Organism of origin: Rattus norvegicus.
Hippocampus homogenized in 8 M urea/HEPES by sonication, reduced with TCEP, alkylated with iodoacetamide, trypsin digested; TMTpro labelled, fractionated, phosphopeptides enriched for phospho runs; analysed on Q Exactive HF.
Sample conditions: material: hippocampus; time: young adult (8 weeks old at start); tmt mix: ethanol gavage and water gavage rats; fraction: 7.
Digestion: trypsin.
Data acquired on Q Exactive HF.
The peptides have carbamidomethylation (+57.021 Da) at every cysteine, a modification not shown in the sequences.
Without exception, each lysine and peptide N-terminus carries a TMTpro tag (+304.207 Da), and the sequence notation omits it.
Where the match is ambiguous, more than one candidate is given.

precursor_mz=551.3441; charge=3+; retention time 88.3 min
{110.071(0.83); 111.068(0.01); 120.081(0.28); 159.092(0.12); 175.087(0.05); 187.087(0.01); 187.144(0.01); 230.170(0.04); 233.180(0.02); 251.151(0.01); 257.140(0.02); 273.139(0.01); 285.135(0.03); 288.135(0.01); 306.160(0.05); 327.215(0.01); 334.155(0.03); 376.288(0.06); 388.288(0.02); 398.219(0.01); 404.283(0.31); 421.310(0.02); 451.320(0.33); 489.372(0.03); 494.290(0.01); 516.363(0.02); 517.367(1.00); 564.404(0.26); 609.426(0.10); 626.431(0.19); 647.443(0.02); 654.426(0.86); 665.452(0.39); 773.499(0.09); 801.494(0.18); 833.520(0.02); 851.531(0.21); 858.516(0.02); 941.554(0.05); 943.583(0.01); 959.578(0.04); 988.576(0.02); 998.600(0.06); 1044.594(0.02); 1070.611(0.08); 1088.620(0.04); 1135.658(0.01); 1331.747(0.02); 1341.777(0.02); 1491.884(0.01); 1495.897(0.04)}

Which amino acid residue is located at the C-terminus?
The residue is lysine (K).

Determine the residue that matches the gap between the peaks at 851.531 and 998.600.
The distance between the peaks is 147.069, which fits the residue mass of phenylalanine (F), 147.068.

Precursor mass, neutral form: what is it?
M = (m/z − 1.00728) × 3 = 1651.010 Da.

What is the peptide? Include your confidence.
  VLHFWTLK	near certain

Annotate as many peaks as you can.
immonium H (110.071), immonium F (120.081), immonium W (159.092), LH internal (251.151), HF-CO internal (257.140), HF internal (285.135), WT internal (288.135), FW-CO internal (306.160), FW internal (334.155), a1 (376.288), LHF internal (398.219), b1 (404.283), y1 (451.320), a2 (489.372), b5++ (494.290), b2 (517.367), y2 (564.404), a3 (626.431), y3-H2O (647.443), b3 (654.426), y3 (665.452), a4 (773.499), b4 (801.494), y4-H2O (833.520), y4 (851.531), y5 (998.600), b6-H2O (1070.611), b6 (1088.620), y6 (1135.658)

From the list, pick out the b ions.
b1, b2, b3, b4, b5 and b6.